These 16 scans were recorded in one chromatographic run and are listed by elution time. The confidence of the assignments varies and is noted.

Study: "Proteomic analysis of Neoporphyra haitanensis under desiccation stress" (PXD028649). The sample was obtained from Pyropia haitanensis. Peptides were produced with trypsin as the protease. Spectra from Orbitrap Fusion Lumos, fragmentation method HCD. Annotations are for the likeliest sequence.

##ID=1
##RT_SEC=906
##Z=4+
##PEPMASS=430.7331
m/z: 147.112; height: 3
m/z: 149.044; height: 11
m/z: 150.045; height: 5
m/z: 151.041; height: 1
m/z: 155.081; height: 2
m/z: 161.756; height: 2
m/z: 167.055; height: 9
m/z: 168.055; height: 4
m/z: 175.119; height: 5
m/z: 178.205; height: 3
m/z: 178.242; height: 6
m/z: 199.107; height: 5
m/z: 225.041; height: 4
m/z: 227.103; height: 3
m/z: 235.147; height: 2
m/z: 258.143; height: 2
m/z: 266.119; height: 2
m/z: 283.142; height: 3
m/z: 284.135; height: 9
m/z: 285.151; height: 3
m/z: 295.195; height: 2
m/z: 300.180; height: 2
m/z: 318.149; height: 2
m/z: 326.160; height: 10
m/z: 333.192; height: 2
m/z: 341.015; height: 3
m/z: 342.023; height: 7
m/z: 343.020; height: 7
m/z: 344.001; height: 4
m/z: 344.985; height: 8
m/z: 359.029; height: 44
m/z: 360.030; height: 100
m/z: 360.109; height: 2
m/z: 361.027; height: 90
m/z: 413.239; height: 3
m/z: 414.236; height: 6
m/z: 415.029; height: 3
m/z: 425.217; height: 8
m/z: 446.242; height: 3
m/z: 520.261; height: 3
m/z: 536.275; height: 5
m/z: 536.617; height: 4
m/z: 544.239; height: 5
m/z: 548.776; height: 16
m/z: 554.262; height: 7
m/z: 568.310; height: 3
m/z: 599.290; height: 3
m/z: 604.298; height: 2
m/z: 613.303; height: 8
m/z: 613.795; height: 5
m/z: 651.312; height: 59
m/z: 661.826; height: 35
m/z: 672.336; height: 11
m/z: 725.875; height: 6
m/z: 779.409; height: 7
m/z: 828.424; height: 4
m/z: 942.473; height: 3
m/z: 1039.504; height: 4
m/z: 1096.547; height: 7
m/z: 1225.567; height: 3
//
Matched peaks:
651.312	y5
661.826	y11(2+)
548.776	y9(2+)
672.336	PEGPYK internal
326.160	y5(2+)
425.217	y3
613.303	y10(2+)
1096.547	y9
554.262	y4
779.409	y6
725.875	y12(2+)
536.275	y14(3+)
175.119	y1
544.239	PEGPY internal
942.473	y7
446.242	GPYK internal
520.261	y8(2+)
604.298	y10-18(2+)
318.149	GPY internal
First choice: IGVKPEGPYKPESYR - very high
Theoretical neutral mass: 1718.8992 Da | Precursor error: +2.4 ppm | Stretches of unproven order: G2-V3, S13-Y14

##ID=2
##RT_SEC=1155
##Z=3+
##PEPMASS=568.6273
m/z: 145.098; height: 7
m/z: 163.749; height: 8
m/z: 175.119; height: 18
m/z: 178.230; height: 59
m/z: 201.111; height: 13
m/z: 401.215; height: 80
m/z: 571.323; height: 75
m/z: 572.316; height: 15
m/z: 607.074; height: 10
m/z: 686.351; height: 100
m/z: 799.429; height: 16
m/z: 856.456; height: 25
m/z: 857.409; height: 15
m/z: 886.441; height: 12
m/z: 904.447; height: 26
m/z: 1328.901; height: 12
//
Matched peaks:
686.351	y6
401.215	y3
571.323	y5
904.447	b9
856.456	y8
175.119	y1
799.429	y7
201.111	y3(2+)
886.441	b9-18
First choice: TKNETATTGLDGLPER at M+1 - high
Theoretical neutral mass: 1701.8533 Da | Stretches of unproven order: T1-T8, G12-L13, P14-E15

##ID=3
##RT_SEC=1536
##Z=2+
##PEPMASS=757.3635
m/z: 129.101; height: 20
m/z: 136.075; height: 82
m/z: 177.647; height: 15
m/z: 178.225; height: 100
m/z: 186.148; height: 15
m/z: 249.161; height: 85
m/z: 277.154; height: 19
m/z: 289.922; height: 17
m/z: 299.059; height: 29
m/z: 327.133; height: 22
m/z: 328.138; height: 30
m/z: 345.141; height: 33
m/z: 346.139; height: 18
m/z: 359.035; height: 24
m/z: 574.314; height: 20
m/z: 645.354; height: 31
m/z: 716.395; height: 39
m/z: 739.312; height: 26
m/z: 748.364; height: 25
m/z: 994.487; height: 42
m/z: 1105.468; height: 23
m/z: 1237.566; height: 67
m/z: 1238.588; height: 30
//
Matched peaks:
249.161	a2
136.075	immonium Y
1237.566	y11
994.487	y9
716.395	y7
645.354	y6
748.364	precursor-18(2+)
574.314	y5
129.101	y1-18
277.154	b2
First choice: YLDQDYAAQGELK - high
Theoretical neutral mass: 1512.7096 Da | Precursor error: +1.9 ppm | Stretches of unproven order: Y1-L2, D3-Q4, D5-Y6, Q9-K13

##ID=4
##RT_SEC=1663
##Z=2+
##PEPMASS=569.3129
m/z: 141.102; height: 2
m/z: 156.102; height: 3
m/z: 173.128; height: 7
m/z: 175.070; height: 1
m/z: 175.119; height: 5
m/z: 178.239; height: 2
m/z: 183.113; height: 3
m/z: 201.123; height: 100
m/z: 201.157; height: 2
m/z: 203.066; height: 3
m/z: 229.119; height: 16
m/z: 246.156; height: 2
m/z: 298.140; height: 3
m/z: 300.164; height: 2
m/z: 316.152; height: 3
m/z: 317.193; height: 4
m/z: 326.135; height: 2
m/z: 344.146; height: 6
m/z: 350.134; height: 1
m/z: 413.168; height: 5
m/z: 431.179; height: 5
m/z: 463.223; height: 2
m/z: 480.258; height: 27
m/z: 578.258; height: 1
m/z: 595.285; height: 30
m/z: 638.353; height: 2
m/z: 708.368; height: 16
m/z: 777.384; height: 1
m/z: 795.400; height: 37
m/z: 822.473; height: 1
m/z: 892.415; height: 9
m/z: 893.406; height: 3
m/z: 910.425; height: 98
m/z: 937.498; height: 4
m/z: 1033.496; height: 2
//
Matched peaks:
201.123	b2
173.128	a2
937.498	y8
316.152	b3
183.113	b2-18
298.140	b3-18
638.353	y5
822.473	y7
First choice: SIDAITYQVK - low

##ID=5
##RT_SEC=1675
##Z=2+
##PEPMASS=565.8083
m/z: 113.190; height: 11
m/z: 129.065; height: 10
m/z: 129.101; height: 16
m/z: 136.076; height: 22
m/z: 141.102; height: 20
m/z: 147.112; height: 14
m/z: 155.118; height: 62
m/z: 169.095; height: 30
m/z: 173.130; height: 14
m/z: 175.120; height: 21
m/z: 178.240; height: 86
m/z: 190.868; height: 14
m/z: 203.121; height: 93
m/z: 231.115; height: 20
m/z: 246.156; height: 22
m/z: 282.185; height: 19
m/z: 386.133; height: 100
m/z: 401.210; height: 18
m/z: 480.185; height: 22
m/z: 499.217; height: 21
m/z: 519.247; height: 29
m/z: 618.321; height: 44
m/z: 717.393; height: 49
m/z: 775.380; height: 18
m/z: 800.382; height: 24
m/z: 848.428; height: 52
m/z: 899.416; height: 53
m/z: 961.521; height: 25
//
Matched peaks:
848.428	y8
717.393	y7
618.321	y6
169.095	b2
519.247	y5
961.521	y9
175.120	y1
141.102	a2
282.185	b3
First choice: APLMVVGTADR at M+1 - very high
Theoretical neutral mass: 1128.5961 Da | Stretches of unproven order: A1-P2, G7-D10

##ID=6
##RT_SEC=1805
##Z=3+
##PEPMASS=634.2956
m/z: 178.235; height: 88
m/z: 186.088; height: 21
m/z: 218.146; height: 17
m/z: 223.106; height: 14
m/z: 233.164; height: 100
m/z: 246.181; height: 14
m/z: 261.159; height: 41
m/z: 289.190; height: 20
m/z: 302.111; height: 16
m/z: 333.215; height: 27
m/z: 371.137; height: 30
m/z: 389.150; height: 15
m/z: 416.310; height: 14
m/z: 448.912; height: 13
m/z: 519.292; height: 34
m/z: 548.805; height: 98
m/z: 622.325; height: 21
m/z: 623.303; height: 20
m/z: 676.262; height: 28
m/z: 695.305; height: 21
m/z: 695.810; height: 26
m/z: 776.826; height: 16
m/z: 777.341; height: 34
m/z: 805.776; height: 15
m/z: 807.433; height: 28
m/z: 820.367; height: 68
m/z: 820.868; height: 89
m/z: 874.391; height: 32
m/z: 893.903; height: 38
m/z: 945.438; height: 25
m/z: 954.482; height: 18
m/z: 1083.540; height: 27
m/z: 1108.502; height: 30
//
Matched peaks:
233.164	a2
820.868	y15(2+)+i
820.367	y15(2+)
261.159	b2
893.903	y16(2+)
874.391	y8
1108.502	y10
695.810	y13(2+)+i
945.438	y9
622.325	y6
695.305	y13(2+)
289.190	y3
First choice: LFSYGSHYAHDFADAAK at M+1 - very high
Theoretical neutral mass: 1898.8588 Da | Stretches of unproven order: S3-Y4, G5-H7, H10-D11, F12-D14, A15-K17

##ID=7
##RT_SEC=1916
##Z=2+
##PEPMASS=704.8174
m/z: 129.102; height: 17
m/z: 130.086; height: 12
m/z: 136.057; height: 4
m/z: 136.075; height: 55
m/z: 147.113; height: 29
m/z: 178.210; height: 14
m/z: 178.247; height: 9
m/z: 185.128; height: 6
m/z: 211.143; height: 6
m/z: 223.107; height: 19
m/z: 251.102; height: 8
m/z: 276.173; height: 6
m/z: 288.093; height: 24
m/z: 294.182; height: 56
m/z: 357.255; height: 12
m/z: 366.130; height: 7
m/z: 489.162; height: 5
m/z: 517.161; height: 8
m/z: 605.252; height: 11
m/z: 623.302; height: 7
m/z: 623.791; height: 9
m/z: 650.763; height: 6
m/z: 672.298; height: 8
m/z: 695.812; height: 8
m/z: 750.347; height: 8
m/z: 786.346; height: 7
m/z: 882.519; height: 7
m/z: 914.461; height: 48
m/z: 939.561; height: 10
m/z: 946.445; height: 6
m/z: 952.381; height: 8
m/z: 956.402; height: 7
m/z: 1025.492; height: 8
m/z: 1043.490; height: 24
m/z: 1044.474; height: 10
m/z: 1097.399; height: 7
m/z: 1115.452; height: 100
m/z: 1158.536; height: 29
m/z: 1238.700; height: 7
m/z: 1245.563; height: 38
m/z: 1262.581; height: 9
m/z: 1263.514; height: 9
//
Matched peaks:
1115.452	b10
294.182	y2
136.075	immonium Y
914.461	y8
1245.563	y11
147.113	y1
1158.536	y10
223.107	a2
129.102	y1-18
130.086	y1-17
605.252	y5
1025.492	y9-18
695.812	precursor-18(2+)
251.102	b2
366.130	b3
276.173	y2-18
211.143	PL internal
First choice: YSDEPLVSSDFK with a sodium ion in place of a proton (+21.982 Da); the site is not settled - high

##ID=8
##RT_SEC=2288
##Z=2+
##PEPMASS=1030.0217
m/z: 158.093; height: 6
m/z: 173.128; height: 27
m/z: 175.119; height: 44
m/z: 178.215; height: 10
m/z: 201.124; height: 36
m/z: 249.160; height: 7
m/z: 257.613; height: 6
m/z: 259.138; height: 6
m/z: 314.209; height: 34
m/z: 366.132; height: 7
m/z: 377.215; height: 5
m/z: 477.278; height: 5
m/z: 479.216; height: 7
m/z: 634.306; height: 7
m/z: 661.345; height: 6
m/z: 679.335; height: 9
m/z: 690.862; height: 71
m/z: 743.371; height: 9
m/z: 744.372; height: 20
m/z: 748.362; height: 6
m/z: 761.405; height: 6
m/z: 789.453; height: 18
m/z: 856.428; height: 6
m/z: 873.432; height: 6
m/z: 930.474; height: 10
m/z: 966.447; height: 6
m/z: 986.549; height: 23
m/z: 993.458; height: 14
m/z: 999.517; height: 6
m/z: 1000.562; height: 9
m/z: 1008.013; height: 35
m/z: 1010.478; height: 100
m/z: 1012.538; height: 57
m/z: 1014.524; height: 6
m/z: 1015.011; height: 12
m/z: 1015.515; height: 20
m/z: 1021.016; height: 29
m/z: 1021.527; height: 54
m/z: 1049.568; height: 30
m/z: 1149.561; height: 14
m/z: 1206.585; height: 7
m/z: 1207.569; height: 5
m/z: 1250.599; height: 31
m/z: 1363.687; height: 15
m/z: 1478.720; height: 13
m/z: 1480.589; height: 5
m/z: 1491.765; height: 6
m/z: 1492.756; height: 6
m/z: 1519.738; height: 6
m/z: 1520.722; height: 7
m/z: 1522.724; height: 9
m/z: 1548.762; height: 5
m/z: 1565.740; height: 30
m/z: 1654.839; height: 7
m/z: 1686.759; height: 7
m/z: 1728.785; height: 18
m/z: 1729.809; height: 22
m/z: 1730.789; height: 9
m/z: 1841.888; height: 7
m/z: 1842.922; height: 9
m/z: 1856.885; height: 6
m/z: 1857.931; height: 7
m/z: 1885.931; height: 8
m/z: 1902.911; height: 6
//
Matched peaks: none
First choice: unassigned

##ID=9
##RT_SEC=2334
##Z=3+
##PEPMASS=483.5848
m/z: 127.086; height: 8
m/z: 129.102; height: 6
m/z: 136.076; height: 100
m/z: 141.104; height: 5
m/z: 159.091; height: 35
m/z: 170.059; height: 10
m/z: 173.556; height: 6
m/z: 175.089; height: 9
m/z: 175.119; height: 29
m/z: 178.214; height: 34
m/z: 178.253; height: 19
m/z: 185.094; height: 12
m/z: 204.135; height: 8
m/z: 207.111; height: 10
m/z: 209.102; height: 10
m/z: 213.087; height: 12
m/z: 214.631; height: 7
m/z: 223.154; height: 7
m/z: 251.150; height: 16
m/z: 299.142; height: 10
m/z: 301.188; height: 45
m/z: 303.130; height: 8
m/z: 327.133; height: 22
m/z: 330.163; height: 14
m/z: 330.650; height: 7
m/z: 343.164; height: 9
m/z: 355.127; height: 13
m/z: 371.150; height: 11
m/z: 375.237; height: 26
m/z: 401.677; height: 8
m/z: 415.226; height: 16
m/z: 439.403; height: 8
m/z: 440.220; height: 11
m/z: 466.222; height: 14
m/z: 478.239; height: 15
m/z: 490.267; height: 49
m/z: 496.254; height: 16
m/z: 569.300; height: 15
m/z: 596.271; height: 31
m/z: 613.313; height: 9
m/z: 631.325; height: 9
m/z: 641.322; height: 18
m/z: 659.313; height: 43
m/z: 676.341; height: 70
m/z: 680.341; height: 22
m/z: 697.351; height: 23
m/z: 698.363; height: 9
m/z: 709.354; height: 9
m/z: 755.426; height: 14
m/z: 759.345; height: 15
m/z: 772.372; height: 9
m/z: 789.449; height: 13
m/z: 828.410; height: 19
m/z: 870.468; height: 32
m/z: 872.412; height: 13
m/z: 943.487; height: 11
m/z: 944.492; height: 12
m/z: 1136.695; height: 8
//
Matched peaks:
136.076	immonium Y
676.341	y5
490.267	y4
659.313	b6
159.091	immonium W
175.119	y1
375.237	y3
251.150	b2
496.254	b5
478.239	b5-18
330.163	b6(2+)
631.325	a6
223.154	a2
First choice: HLGTSYLWDTVR at M+1 - very high
Theoretical neutral mass: 1446.7256 Da | Stretches of unproven order: H1-L2, G3-S5, T10-V11

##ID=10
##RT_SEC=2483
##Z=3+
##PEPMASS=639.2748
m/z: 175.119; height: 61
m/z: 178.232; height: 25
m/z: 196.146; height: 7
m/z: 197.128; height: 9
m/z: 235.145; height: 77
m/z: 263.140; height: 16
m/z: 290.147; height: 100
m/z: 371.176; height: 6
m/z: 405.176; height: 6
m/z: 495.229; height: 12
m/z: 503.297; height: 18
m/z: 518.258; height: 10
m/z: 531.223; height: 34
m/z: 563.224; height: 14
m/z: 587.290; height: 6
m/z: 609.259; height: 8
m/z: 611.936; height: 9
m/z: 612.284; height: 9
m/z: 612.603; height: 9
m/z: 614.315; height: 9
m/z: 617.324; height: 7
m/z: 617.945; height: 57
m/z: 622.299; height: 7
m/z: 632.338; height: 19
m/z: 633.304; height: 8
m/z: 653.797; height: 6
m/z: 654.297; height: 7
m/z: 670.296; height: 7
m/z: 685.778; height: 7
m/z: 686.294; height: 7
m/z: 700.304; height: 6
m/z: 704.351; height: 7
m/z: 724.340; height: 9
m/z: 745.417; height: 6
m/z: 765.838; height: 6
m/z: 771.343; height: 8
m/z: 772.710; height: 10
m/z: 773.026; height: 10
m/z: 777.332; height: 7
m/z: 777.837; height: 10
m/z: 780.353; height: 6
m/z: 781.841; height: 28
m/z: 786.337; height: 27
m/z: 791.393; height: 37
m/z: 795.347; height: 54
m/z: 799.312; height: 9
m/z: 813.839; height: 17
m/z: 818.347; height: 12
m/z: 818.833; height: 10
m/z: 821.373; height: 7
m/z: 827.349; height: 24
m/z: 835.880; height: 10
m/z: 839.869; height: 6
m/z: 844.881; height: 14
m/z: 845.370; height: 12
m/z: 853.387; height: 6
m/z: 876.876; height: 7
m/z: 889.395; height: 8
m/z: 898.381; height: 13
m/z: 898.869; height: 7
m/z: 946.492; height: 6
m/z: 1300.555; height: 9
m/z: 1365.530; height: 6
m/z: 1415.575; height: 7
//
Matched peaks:
290.147	y2
235.145	a2
175.119	y1
617.945	precursor-64(3+)
795.347	y15-64(2+)
791.393	y7
827.349	y15(2+)
263.140	b2
844.881	y16-64(2+)
495.229	b4-18
818.347	y15-18(2+)
818.833	y15-17(2+)
518.258	y4
876.876	y16(2+)
617.324	y5
704.351	y6
405.176	y3
First choice: YVSYAM(ox)IAGDSSVLDDR with a calcium ion in place of two protons (+37.947 Da) (unlocalised) - high

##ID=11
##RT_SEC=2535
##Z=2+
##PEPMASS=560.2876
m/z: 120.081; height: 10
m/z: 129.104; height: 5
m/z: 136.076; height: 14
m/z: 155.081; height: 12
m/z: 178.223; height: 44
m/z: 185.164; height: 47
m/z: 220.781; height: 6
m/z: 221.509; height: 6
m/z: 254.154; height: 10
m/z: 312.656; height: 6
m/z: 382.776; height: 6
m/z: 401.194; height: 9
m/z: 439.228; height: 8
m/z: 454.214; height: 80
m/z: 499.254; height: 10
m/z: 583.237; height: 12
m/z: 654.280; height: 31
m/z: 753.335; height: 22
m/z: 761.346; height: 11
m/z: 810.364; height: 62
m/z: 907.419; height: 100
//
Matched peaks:
907.419	y9
810.364	y8
185.164	a2
654.280	y6
155.081	PG internal
583.237	y5
First choice: VLPGVAALDDQ with a sodium ion in place of a proton (+21.982 Da); the site is not settled - high

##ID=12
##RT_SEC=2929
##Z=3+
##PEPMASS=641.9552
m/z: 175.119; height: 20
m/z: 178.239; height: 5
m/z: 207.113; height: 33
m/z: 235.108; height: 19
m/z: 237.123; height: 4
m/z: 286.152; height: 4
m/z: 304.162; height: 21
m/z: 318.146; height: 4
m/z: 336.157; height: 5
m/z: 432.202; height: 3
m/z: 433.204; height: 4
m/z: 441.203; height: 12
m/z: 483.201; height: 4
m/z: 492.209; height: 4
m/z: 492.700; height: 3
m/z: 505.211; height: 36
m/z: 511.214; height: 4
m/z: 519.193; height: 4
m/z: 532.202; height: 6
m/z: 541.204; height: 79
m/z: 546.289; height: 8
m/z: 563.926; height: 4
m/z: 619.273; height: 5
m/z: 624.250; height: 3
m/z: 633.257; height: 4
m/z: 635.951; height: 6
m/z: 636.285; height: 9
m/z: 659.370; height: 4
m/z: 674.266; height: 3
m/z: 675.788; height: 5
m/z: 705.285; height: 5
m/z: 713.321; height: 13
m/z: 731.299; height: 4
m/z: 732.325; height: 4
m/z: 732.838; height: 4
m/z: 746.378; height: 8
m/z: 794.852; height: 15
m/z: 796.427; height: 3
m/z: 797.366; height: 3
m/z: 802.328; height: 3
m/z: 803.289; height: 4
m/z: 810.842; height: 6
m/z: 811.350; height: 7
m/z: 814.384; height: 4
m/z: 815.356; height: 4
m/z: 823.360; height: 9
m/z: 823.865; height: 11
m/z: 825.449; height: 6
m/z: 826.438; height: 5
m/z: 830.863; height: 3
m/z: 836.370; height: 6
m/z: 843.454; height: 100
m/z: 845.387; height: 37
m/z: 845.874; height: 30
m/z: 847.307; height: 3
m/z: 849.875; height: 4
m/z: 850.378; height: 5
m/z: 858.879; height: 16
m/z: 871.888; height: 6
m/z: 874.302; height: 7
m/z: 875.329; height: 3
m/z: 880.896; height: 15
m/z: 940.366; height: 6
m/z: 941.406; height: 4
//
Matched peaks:
843.454	y7
207.113	a2
304.162	y2
175.119	y1
235.108	b2
880.896	y16(2+)
794.852	y14(2+)
713.321	y13(2+)
636.285	precursor-17(3+)
546.289	y4
635.951	precursor-18(3+)
825.449	y7-18
836.370	y15-18(2+)
871.888	y16-18(2+)
826.438	y7-17
336.157	b3
286.152	y2-18
659.370	y5
433.204	y3
318.146	b3-18
First choice: YATYGMLAGDPSILEER, carrying a calcium ion in place of two protons (+37.947 Da) at an undetermined site - high

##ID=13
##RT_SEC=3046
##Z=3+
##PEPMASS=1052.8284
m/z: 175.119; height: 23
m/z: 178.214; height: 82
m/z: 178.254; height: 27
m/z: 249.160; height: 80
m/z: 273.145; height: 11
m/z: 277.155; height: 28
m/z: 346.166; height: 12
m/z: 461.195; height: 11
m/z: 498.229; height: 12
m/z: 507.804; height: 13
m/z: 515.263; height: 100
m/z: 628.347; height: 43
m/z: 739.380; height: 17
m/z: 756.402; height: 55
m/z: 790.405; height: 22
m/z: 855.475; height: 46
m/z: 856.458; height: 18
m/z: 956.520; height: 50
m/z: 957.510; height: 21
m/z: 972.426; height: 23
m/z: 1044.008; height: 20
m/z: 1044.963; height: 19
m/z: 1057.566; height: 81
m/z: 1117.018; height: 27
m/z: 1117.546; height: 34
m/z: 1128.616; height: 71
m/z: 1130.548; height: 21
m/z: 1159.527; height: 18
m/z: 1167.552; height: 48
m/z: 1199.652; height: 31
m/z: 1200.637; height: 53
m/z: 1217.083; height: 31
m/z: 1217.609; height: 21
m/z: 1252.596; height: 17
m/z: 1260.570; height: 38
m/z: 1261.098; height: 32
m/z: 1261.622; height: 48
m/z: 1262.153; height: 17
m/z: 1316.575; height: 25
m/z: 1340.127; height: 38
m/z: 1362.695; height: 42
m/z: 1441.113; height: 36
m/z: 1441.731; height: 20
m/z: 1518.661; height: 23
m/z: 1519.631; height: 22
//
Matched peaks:
515.263	y5
1057.566	y10
249.160	a2
1128.616	y11
756.402	y7
956.520	y9
1167.552	y22(2+)
855.475	y8
628.347	y6
1362.695	y13
1217.083	y23(2+)
1199.652	y12
277.155	b2
1117.018	y21(2+)
175.119	y1
739.380	y14(2+)
498.229	y5-17
461.195	b4-18
First choice: LYSDGTSVTFEETGGIDYAATTVQLPGGER, carrying a sodium ion in place of a proton (+21.982 Da) at an undetermined site - high

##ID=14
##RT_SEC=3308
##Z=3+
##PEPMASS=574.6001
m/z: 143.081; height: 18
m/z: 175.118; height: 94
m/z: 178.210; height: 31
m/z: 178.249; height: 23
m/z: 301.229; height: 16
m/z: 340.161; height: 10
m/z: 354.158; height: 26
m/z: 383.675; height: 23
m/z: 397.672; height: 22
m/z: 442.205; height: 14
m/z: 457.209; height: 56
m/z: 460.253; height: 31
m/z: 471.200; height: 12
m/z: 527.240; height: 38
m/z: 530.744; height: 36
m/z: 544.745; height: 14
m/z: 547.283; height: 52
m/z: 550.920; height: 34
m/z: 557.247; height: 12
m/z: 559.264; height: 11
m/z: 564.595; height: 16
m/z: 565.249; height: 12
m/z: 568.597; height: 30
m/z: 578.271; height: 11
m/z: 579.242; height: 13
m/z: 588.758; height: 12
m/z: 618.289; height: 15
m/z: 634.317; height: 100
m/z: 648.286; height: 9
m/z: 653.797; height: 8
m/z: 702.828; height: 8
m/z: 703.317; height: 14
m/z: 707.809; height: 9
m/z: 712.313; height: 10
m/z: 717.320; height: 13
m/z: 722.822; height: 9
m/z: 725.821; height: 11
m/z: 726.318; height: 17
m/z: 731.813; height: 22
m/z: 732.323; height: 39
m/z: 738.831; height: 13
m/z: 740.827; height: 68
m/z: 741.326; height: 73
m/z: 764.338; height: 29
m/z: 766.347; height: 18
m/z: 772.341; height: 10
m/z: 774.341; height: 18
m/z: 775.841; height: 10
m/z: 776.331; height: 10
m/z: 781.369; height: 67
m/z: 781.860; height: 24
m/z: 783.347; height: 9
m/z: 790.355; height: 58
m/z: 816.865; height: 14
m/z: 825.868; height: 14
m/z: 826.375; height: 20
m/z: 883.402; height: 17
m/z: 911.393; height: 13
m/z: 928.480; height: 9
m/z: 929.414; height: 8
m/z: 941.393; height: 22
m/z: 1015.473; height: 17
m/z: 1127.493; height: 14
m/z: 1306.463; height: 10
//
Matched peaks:
634.317	y6
175.118	y1
741.326	y13(2+)+i
740.827	y13(2+)
781.369	y7
790.355	y14(2+)
547.283	y5
732.323	y13-17(2+)
527.240	y14(3+)
550.920	y15(3+)
460.253	y4
568.597	precursor-18(3+)
941.393	b9
731.813	y13-18(2+)
826.375	y15(2+)+i
143.081	b2
1015.473	y9
825.868	y15(2+)
703.317	y12-18(2+)
816.865	y15-18(2+)
776.331	b8-18
712.313	y12(2+)
648.286	y11(2+)
First choice: AAVGQIESFFSSGLDR, carrying a calcium ion in place of two protons (+37.947 Da) at an undetermined site - high

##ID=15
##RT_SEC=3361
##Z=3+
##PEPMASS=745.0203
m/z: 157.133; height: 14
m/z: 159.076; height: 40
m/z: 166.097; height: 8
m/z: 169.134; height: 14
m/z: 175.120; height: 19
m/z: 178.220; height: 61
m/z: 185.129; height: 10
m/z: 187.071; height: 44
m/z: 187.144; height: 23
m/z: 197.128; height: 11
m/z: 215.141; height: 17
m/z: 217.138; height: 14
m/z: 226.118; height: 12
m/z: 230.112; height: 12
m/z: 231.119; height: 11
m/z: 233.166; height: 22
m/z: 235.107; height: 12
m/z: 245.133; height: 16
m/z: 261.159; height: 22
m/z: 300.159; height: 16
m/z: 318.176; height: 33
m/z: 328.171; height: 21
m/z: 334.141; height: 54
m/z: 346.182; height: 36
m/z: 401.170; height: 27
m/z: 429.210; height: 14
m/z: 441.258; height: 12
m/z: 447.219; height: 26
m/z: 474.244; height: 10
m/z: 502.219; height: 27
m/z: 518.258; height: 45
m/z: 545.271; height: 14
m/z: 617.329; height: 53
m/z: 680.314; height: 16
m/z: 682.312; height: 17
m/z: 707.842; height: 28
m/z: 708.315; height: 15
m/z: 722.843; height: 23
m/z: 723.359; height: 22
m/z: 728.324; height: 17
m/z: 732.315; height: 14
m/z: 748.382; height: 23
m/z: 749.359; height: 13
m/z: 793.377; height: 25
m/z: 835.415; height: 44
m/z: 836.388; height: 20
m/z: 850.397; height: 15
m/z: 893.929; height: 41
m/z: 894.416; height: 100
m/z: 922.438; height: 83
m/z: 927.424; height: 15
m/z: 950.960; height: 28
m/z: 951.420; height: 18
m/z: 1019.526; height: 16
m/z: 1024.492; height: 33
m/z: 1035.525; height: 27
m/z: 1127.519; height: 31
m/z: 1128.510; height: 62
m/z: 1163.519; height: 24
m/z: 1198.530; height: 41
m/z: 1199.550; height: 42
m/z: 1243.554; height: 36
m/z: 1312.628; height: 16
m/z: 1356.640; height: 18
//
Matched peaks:
922.438	y9
334.141	b3
617.329	y6
518.258	y5
187.071	b2
893.929	y17(2+)
1198.530	b11
159.076	a2
1243.554	y12
318.176	y3
1127.519	b10
1035.525	y10
447.219	b4
793.377	y15(2+)
261.159	y2
1356.640	y13
300.159	y6-18(2+)
850.397	y16(2+)
545.271	y11-17(2+)
732.315	b7-17
157.133	AL-28 internal
429.210	b4-18
749.359	b7
231.119	MV internal
185.129	AL internal
First choice: GEFLSNTQLDALSSMVAEGNK, carrying a sodium ion in place of a proton (+21.982 Da) at an undetermined site - high

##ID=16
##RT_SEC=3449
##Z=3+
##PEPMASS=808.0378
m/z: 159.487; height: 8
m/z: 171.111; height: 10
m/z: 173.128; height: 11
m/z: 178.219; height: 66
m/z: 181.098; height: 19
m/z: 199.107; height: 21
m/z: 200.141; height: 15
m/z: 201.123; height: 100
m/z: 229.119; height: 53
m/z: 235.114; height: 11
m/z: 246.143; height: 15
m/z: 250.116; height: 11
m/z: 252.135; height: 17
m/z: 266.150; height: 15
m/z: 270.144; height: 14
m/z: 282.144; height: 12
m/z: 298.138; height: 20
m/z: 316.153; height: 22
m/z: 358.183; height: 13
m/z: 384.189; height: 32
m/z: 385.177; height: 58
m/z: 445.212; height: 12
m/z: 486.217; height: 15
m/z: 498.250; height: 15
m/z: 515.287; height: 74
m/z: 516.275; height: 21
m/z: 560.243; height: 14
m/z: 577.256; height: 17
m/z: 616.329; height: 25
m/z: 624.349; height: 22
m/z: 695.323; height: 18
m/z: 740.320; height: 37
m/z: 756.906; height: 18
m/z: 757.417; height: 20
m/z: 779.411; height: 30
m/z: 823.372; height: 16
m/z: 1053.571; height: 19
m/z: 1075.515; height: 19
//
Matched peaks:
201.123	a2
515.287	y5
229.119	b2
740.320	b6
384.189	PTAN internal
616.329	y6
316.153	b3
199.107	TP internal
298.138	b3-18
181.098	TP-18 internal
577.256	b5
252.135	PTA-18 internal
823.372	b7-18
246.143	y2
498.250	y5-17
270.144	PTA internal
560.243	b5-17
445.212	b4-18
171.111	TP-28 internal
First choice: DISFNYTSTDTADFVETPTANI - high
Theoretical neutral mass: 2421.0860 Da | Precursor error: +2.3 ppm | Stretches of unproven order: D1-I2, F4-N5, T7-E16, P18-A20, N21-I22